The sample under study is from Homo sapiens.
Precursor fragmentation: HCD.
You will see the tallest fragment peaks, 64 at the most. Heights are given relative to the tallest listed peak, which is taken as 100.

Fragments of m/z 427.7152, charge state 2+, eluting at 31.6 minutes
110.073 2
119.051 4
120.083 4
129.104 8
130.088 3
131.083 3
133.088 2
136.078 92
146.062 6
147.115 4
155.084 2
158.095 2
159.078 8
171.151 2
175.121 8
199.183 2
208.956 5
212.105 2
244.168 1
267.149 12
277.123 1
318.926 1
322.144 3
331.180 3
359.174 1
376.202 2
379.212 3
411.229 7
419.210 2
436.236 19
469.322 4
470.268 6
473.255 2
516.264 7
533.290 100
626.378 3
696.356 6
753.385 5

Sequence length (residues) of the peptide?
Residue count: 8.

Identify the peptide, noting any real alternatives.
- TGYPGGFR [0.99]

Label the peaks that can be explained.
* 120.083 = F immonium
* 131.083 = a2
* 136.078 = Y immonium
* 155.084 = internal PG
* 158.095 = y1-NH3
* 159.078 = b2
* 175.121 = y1
* 212.105 = internal PGG
* 267.149 = y5^2
* 322.144 = b3
* 359.174 = internal PGGF
* 379.212 = y3
* 419.210 = y4-NH3
* 436.236 = y4
* 516.264 = y5-NH3
* 533.290 = y5
* 696.356 = y6
* 753.385 = y7

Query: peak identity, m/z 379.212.
Identity of m/z 379.212: y3 - the last 3 residues (GFR), charge 1+.

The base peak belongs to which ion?
m/z 533.290 corresponds to y5, i.e. the last 5 residues (PGGFR), charge 1+.